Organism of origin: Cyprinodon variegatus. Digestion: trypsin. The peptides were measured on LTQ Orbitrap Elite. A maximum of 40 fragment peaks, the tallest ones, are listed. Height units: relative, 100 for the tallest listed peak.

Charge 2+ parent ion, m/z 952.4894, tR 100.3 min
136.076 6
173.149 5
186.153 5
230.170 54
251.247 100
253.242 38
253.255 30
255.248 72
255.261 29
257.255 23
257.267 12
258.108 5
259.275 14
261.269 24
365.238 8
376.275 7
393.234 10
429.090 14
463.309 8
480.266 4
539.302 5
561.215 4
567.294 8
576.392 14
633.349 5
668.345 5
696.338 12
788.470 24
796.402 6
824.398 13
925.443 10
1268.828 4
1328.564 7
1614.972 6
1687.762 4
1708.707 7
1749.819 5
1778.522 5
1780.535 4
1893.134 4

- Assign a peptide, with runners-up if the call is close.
  (+229.16)-YSSEQEYPDLSK(+229.16)
Confidence: confident, 99%
Competing matches: n/a

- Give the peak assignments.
  230.17 → tag ion
788.47 → y5
576.39 → y3
824.40 → b5
696.34 → b4
393.23 → b1
463.31 → y2
567.29 → b3
365.24 → a1
376.28 → y1
796.40 → a5
136.08 → imm Y
668.35 → a4
539.30 → a3
480.27 → b2